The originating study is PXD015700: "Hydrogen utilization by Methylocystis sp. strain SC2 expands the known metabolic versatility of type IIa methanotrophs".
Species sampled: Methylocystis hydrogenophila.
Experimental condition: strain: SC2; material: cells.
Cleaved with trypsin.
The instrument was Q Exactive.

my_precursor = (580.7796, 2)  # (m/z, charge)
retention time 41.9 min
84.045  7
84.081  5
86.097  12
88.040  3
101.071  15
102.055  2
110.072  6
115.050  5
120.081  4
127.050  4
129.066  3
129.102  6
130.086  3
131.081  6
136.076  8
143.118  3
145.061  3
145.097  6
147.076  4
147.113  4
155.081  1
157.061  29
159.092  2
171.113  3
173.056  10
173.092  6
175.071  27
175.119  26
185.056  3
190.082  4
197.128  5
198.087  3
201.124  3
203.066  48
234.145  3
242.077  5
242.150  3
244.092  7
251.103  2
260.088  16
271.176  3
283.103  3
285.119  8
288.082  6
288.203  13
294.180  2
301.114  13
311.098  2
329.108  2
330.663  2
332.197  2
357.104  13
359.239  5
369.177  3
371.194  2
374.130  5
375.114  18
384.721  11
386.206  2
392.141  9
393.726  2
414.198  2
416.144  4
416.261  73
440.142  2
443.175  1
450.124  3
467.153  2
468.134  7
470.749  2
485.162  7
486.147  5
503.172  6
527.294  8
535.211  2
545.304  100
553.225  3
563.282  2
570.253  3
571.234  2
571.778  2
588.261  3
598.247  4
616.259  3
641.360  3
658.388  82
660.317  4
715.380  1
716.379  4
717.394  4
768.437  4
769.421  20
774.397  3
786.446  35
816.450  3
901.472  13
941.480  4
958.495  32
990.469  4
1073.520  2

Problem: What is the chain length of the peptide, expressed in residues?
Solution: The peptide has 11 residues.

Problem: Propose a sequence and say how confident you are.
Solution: SDGDQLEGALR
Confidence in the match: 99%

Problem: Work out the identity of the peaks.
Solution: [(545.30, "y5"), (658.39, "y6"), (416.26, "y4"), (203.07, "b2"), (786.45, "y7"), (958.50, "y9"), (175.07, "a2"), (175.12, "y1"), (769.42, "y7-NH3"), (375.11, "b4"), (260.09, "b3"), (101.07, "immonium Q"), (901.47, "y8"), (357.10, "b4-H2O"), (288.20, "y2"), (301.11, "int. GDQ"), (86.10, "immonium L/I"), (384.72, "y7-H2O++"), (173.06, "int. DG"), (527.29, "y5-H2O"), (84.05, "immonium E-H2O"), (244.09, "int. DQ"), (485.16, "b5-H2O"), (503.17, "b5"), (288.08, "int. DGD"), (359.24, "y3"), (242.08, "b3-H2O"), (486.15, "b5-NH3"), (416.14, "int. DGDQ"), (768.44, "y7-H2O"), (598.25, "b6-H2O"), (145.06, "int. DG-CO"), (588.26, "a6"), (616.26, "b6"), (242.15, "int. QL"), (271.18, "y2-NH3"), (641.36, "y6-NH3"), (129.07, "int. GA"), (88.04, "immonium D"), (185.06, "b2-H2O"), (414.20, "int. GDQL"), (102.06, "immonium E"), (371.19, "int. QLE"), (571.78, "precursor-H2O++"), (470.75, "y9-H2O++"), (1073.52, "y10"), (393.73, "y7++")]

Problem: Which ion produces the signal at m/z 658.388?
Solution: m/z 658.388: y6, the last 6 residues (LEGALR), charge 1+.

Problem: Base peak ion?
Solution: m/z 545.304 represents y5, namely the last 5 residues (EGALR), charge 1+.

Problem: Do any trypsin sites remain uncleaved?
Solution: No missed sites.